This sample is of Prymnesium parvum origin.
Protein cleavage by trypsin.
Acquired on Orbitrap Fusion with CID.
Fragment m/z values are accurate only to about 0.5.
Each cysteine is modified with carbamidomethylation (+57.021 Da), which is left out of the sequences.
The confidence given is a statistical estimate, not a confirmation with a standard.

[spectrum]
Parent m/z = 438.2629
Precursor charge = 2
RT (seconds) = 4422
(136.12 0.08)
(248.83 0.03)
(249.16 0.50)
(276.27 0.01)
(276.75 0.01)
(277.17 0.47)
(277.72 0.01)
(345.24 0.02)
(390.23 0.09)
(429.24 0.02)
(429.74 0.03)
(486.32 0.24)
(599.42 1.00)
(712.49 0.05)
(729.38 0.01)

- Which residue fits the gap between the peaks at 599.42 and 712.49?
  The separation is 113.07, consistent with leucine or isoleucine (L/I) at residue mass 113.08.

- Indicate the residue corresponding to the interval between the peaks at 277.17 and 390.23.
  The spacing comes out at 113.06. That corresponds to leucine or isoleucine (L/I), residue mass 113.08.

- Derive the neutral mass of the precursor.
  874.511 Da = 2 × (m/z − 1.00728).

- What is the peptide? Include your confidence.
  YLLPIEK
Confidence: confident

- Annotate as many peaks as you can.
  a2: 249.16
y2: 276.27
b2: 277.17
b3: 390.23
y4: 486.32
y5: 599.42
y6: 712.49
b6: 729.38

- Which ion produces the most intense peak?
  The signal at m/z 599.42 is annotated y5: the last 5 residues (LPIEK), charge 1+.

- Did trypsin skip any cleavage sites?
  None were missed.

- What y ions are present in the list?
  y2, y4, y5 and y6.

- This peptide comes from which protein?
  Phospholipid scramblase (AB1Y20_003080, A0AB34JD23), residues 48 to 54.